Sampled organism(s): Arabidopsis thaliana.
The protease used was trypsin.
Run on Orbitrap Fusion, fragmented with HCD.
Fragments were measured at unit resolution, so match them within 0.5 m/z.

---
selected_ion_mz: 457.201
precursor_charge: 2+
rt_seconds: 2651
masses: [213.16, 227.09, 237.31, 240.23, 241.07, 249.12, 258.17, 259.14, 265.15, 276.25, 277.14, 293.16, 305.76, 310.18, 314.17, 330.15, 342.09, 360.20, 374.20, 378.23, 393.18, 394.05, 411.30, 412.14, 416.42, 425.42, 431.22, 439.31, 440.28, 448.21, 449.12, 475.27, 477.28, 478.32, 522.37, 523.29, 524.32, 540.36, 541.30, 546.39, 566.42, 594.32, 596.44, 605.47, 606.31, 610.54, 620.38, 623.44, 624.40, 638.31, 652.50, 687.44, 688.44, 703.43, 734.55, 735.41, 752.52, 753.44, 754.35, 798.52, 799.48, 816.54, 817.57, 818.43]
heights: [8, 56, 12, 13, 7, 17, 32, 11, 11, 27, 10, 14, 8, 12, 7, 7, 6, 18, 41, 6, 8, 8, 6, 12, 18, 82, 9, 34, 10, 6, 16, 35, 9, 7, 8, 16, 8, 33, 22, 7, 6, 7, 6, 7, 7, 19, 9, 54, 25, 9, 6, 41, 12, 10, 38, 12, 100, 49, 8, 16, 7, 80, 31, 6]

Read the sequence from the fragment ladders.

Precursor neutral mass is 912.387 Da (m/z 457.201, charge state 2+).

Stepping through the y ions from the C-terminus, beginning from water plus a proton (19.018):
y2 276.25: +257.23 = perhaps A + W, or E + K/Q, or R + T (order unknown)
y3 439.31: +163.06 = Y
y4 540.36: +101.05 = T
y5 687.44: +147.08 = maybe F, or M(+15.99)
y6 816.54: +129.10 = E
Subtract the last y ion from the whole peptide (MH+): 96.85 = P

b-ion series, N-terminus onward, starting at 1.007 (a proton):
b2 227.09: +226.08 = perhaps E + P, or L/I + L/I (order unknown)
b3 374.20: +147.11 = maybe F, or M(+15.99)
b4 475.27: +101.07 = T
b5 638.31: +163.04 = Y
How far from the last b ion to MH+ minus water? 257.07 = perhaps A + W, or E + K/Q, or R + T (order unknown)

These steps get as far as PE[gap 147.11]TY[gap 257.23], leaving the gaps open.

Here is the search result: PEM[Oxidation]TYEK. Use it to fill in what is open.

M[Oxidation] weighs 147.035, for the gap of 147.11.
EK weighs 257.138, for the gap of 257.23.
Its calculated mass is 912.390 Da, and the precursor gives 912.387.

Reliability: secure, 99%
What each peak is: 227.09 b2 | 276.25 y2 | 374.20 b3 | 439.31 y3 | 440.28 y3 isotope | 475.27 b4 | 522.37 y4-H2O | 523.29 y4-NH3 | 540.36 y4 | 620.38 b5-H2O | 638.31 b5 | 687.44 y5 | 688.44 y5 isotope | 816.54 y6 | 817.57 y6 isotope